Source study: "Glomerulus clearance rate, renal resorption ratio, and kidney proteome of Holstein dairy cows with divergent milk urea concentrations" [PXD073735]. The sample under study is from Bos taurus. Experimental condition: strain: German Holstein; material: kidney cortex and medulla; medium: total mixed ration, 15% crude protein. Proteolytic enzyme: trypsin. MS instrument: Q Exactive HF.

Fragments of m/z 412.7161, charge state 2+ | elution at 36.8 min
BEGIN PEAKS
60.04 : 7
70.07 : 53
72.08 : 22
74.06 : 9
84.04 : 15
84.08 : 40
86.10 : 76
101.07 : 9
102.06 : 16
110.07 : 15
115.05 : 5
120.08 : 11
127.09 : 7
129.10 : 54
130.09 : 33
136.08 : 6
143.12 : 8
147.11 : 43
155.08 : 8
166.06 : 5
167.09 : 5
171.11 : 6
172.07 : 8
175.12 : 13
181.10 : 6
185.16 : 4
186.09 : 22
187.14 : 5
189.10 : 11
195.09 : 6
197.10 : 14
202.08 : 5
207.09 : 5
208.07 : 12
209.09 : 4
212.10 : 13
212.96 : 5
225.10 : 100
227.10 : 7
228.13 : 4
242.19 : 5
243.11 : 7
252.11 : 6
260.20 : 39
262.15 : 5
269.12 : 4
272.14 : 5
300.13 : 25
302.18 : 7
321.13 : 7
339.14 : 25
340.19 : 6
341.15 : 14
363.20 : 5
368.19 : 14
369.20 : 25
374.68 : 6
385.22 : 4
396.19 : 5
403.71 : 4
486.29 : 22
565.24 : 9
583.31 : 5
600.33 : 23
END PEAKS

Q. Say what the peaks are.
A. 225.10 = b2, 86.10 = immonium L/I, 129.10 = y1-H2O, 70.07 = immonium P, 147.11 = y1, 84.08 = immonium K-NH3, 260.20 = y2, 130.09 = y1-NH3, 339.14 = b3, 369.20 = y6 2+, 600.33 = y5, 486.29 = y4, 102.06 = immonium E, 84.04 = immonium E-H2O, 110.07 = immonium H, 197.10 = a2, 341.15 = internal-NPE, 212.10 = internal-NP, 565.24 = b5, 321.13 = b3-H2O, 227.10 = internal-PE, 60.04 = a1, 252.11 = internal-HN, 340.19 = internal-PEL, 583.31 = y5-NH3, 207.09 = b2-H2O, 242.19 = y2-H2O, 209.09 = internal-PE-H2O

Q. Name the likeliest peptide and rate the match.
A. {"SHNPELK": "98%"}